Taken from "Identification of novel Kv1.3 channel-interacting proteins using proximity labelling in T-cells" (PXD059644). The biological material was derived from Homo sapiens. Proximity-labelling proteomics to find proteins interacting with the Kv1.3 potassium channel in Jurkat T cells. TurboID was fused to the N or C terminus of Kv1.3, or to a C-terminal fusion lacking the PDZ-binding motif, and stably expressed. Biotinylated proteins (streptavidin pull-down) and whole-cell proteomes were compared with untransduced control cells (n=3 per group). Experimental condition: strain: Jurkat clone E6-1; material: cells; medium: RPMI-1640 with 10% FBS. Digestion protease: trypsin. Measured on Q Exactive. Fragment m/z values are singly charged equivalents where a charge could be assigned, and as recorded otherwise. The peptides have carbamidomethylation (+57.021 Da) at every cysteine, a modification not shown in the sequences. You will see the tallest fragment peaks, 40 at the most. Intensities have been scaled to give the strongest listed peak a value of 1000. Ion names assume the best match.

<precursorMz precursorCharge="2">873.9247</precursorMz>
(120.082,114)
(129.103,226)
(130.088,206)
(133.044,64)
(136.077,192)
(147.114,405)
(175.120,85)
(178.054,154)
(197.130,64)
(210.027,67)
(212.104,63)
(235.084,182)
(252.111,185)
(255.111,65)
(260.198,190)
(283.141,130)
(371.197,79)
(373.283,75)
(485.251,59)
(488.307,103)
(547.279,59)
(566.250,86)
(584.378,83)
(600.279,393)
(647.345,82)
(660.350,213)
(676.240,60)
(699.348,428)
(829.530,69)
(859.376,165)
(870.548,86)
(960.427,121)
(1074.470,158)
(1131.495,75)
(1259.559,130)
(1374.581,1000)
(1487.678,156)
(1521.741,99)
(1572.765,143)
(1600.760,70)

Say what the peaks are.
147.11 (y1 +K); 260.20 (y2 +I); 373.28 (y3 +L); 488.31 (y4 +D); 485.25 (b4); 600.28 (b5 +D); 699.35 (b6 +V); 859.38 (b7 +C); 960.43 (b8 +T); 1074.47 (b9 +N); 1131.50 (b10 +G); 566.25 (b10(2+)); 1259.56 (b11 +Q); 1374.58 (b12 +D); 1487.68 (b13 +L); 1600.76 (b14 +I); 129.10 (y1-H2O); 130.09 (y1-NH3); 255.11 (b2-NH3); 1572.77 (a14); 133.04 (imm C(cam))

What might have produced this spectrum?
DRVNDVCTNGQDLIK (prob. 99%)